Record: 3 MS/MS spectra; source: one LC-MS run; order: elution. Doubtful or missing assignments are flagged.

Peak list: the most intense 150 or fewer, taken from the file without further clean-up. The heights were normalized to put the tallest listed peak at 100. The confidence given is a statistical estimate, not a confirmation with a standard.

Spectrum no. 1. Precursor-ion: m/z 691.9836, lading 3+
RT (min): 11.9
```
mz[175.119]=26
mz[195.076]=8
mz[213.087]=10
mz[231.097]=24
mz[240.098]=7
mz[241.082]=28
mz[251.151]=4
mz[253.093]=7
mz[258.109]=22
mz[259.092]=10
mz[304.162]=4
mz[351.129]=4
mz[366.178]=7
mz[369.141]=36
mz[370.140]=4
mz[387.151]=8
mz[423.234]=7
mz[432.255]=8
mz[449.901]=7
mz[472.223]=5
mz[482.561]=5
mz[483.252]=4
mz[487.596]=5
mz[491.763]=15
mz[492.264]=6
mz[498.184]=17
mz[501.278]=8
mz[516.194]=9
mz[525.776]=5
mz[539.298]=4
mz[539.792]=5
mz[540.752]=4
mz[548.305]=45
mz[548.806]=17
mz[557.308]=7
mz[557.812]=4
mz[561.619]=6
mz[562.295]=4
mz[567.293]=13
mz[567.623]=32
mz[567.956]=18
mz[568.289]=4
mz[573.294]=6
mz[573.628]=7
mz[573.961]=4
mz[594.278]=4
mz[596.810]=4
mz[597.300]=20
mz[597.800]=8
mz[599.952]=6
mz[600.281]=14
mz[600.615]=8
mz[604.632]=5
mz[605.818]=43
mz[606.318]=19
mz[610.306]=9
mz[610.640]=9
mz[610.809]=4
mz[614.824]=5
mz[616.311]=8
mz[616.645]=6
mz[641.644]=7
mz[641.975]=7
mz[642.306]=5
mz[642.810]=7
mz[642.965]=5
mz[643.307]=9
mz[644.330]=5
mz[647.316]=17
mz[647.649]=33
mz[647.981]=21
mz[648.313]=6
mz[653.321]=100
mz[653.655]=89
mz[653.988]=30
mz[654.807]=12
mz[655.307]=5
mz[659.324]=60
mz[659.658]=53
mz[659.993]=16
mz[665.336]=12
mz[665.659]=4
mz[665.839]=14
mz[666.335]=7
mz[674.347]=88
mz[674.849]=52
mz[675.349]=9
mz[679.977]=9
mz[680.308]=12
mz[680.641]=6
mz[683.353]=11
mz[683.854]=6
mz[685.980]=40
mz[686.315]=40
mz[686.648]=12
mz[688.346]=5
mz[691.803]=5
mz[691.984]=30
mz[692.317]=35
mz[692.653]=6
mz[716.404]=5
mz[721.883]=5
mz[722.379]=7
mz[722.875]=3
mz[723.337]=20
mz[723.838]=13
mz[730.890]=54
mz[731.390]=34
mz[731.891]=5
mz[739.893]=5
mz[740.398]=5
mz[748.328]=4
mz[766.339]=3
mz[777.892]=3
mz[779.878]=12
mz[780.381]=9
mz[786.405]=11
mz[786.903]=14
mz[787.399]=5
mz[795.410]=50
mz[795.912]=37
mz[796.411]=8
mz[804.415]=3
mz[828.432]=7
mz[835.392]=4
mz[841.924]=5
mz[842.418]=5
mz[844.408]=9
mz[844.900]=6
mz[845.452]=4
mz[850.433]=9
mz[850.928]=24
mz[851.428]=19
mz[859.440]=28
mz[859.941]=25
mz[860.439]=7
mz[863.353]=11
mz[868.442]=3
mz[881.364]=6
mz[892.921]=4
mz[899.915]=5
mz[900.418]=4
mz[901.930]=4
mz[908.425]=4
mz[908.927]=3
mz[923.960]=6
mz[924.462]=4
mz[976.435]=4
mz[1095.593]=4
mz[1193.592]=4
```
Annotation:
175.12,y1
304.16,y2
432.26,y3
472.22,y7++
540.75,y8++
597.30,y9++
654.81,y10++
723.34,y11++
779.88,y12++
844.41,y13++
908.43,y14++
259.09,b2
387.15,b3
516.19,b4
766.34,b6
881.36,b7
501.28,y4-H3PO4
845.45,y7-H3PO4
423.23,y7-H3PO4++
491.76,y8-H3PO4++
1095.59,y9-H3PO4
548.31,y9-H3PO4++
605.82,y10-H3PO4++
674.35,y11-H3PO4++
730.89,y12-H3PO4++
795.41,y13-H3PO4++
835.39,y13-H2O++
859.44,y14-H3PO4++
899.92,y14-NH3++
923.96,y15-H3PO4++
241.08,b2-H2O
369.14,b3-H2O
498.18,b4-H2O
748.33,b6-H2O
863.35,b7-H2O
976.44,b8-H2O
231.10,a2
659.32,precursor-H3PO4+++
685.98,precursor-H2O+++
691.98,precursor+++
240.10,internal EQ-H2O
251.15,internal LH
253.09,internal HD
258.11,internal EQ
366.18,internal LHD
370.14,b3-H2O isotope
492.26,y8-H3PO4++ isotope
548.81,y9-H3PO4++ isotope
597.80,y9++ isotope
606.32,y10-H3PO4++ isotope
655.31,y10++ isotope
659.66,precursor-H3PO4+++ isotope
659.99,precursor-H3PO4+++ 2nd isotope
674.85,y11-H3PO4++ isotope
675.35,y11-H3PO4++ 2nd isotope
686.32,precursor-H2O+++ isotope
686.65,precursor-H2O+++ 2nd isotope
692.32,precursor+++ isotope
692.65,precursor+++ 2nd isotope
723.84,y11++ isotope
731.39,y12-H3PO4++ isotope
731.89,y12-H3PO4++ 2nd isotope
780.38,y12++ isotope
795.91,y13-H3PO4++ isotope
796.41,y13-H3PO4++ 2nd isotope
859.94,y14-H3PO4++ isotope
860.44,y14-H3PO4++ 2nd isotope
900.42,y14-NH3++ isotope
908.93,y14++ isotope
924.46,y15-H3PO4++ isotope
Interpretation: EEQELHDIHSTRS[Phospho]KER (0.45); or EEQELHDIHS[Phospho]TRSKER (0.40); or EEQELHDIHST[Phospho]RSKER (0.10)
These differ only in where the modification sits.

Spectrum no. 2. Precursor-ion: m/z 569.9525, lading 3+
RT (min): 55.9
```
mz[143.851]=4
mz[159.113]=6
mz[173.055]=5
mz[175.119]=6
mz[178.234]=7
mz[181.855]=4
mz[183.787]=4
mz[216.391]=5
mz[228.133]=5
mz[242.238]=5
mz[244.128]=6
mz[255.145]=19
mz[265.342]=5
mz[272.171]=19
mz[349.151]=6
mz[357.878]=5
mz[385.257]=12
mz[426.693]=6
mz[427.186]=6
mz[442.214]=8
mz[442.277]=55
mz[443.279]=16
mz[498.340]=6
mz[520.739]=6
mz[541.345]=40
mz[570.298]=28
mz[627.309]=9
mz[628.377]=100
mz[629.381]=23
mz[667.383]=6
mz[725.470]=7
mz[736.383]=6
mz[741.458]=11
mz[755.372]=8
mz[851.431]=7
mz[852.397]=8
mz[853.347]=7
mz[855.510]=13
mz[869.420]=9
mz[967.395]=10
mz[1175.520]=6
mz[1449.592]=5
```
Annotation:
175.12,y1
272.17,y2
385.26,y3
442.28,y4
541.35,y5
628.38,y6
741.46,y7
855.51,y8
853.35,b7
967.40,b8
255.15,y2-NH3
627.31,b6-H3PO4
755.37,b7-H3PO4
869.42,b8-H3PO4
228.13,internal NL
244.13,internal KD
443.28,y4 isotope
629.38,y6 isotope
Interpretation: S[Phospho]NSKDIQNLSVGLPR (0.60); or SNS[Phospho]KDIQNLSVGLPR (0.40)
These differ only in where the modification sits.

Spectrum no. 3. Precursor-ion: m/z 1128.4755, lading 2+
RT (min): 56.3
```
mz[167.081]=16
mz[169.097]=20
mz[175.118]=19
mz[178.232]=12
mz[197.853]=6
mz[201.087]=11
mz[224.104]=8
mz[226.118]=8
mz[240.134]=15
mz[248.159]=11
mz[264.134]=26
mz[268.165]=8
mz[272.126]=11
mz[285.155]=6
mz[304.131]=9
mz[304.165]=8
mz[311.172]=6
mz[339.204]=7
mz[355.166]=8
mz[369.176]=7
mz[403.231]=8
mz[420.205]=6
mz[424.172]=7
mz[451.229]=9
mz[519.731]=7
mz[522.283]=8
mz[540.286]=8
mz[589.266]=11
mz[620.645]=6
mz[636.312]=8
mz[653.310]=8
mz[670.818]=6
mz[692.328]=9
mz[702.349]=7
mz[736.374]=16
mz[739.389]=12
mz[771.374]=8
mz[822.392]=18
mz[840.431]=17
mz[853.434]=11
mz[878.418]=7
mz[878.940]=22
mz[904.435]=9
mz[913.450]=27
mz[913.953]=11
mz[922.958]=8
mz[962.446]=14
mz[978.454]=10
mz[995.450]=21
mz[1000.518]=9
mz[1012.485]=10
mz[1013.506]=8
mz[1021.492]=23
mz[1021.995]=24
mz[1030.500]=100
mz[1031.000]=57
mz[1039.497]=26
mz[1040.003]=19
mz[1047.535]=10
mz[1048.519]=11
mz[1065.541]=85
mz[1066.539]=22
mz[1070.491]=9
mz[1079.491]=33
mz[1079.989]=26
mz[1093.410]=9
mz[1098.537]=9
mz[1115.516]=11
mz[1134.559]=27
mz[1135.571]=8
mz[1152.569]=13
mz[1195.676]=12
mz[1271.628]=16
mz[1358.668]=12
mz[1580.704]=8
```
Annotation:
175.12,y1
304.17,y2
403.23,y3
540.29,y4
739.39,y6
840.43,y7
1065.54,y9
522.28,y4-H2O
1047.54,y9-H2O
1048.52,y9-NH3
1134.56,y10-H3PO4
1271.63,y11-H3PO4
636.31,y11-H3PO4++
1358.67,y12-H3PO4
736.37,y13-H3PO4++
822.39,y15-H3PO4++
878.94,y16-H3PO4++
962.45,y17-H3PO4++
304.13,b3-H3PO4
589.27,b6-H3PO4
702.35,b7-H3PO4
1079.49,precursor-H3PO4++
1066.54,y9 isotope
1079.99,precursor-H3PO4++ isotope
1135.57,y10-H3PO4 isotope
Interpretation: SFS[Phospho]LGDLSHS[Phospho]PQTAQHVER (0.80); or S[Phospho]FSLGDLSHS[Phospho]PQTAQHVER (0.15)
These differ only in where the modification sits.

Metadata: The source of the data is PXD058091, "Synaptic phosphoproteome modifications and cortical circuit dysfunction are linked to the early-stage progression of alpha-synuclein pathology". Derived from Mus musculus. Sample details: strain: C57; material: sensorimotor cortex homogenate; treatment: alpha-synuclein preformed fibrils; time: 3 months post-injection; extract: phosphopeptide enrichment (PolyMAC). Enzyme used for proteolysis: trypsin. Instrument: Orbitrap Fusion Lumos; fragmentation: HCD.